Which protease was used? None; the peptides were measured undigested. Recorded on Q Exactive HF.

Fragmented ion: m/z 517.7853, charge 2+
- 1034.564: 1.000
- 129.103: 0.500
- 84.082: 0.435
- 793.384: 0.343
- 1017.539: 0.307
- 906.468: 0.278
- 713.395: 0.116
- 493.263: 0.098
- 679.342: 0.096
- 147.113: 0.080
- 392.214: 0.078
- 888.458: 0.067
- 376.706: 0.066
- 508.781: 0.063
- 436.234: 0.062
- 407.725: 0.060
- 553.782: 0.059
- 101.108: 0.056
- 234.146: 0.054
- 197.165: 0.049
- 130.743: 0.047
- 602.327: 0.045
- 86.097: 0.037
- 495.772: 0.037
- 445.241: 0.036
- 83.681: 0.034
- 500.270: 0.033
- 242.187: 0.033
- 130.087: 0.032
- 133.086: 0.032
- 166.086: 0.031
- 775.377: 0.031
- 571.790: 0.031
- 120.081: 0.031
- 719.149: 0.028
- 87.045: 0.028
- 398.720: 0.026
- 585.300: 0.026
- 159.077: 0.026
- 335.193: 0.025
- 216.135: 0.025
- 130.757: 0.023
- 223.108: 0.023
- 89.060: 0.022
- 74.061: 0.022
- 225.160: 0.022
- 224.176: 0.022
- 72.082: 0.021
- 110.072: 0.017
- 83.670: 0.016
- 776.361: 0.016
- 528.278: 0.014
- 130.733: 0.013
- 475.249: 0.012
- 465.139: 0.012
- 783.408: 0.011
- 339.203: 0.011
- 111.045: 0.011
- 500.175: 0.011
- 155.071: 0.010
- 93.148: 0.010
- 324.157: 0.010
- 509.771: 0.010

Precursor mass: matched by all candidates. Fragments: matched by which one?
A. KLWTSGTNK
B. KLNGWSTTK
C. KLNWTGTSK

Option C.

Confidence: secure, 99%
Peak labels: y1 (147.113), y2 (234.146), y3 (335.193), y4 (392.214), y5 (493.263), y6 (679.342), y7 (793.384), y8 (906.468), b2 (242.187), b8 (888.458), y1-H2O (129.103), y1-NH3 (130.087), y2-H2O (216.135), y5-H2O (475.249), y7-H2O (775.377), y7-NH3 (776.361), b2-H2O (224.176), b2-NH3 (225.160), b3-NH3 (339.203), a1 (101.108), precursor-H2O(2+) (508.781), precursor (1034.564), immonium T (74.061), immonium K-NH3 (84.082), immonium L/I (86.097)